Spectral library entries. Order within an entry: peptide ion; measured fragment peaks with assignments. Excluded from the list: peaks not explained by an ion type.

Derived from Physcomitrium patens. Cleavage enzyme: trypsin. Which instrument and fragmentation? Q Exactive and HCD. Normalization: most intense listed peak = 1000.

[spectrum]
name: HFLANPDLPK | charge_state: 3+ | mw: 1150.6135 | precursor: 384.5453
[110.0717,554] "imm(H)"
[120.0806,657] "imm(F)"
[129.1024,403] "y1-H2O"
[130.0866,140] "y1-NH3"
[147.1127,475] "y1"
[185.0940,114] "int(PD-CO)"
[213.0864,389] "int(PD)"
[244.1662,1000] "y2"
[257.1398,289] "a2"
[285.1343,856] "b2"
[285.1683,574] "y5++"
[357.2510,221] "y3"
[380.2079,600] "b3-H2O"
[398.2189,553] "b3"
[469.2534,467] "b4"
[472.2767,170] "y4"
[569.3290,419] "y5"
ID confidence: confident, 99%

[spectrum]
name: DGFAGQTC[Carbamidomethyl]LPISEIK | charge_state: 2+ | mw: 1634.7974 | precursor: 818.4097
[120.0810,1000] "imm(F)"
[129.1022,77] "y1-H2O"
[147.1130,120] "y1"
[173.0561,66] "b2"
[205.0956,56] "int(GF)"
[257.1236,80] "int(AGQ)"
[260.1972,60] "y2"
[302.1119,59] "b3-H2O"
[320.1244,373] "b3"
[391.1567,71] "b4"
[427.2189,83] "int(PISE)"
[448.1822,58] "b5"
[476.2706,73] "y4"
[585.8161,55] "y10-H2O++"
[686.4097,505] "y6"
[799.4916,81] "y7"
[959.5128,109] "y8"
[1060.5751,312] "y9"
[1188.6183,61] "y10"
[1245.6582,301] "y11"
[1316.6936,73] "y12"
ID confidence: confident, 99%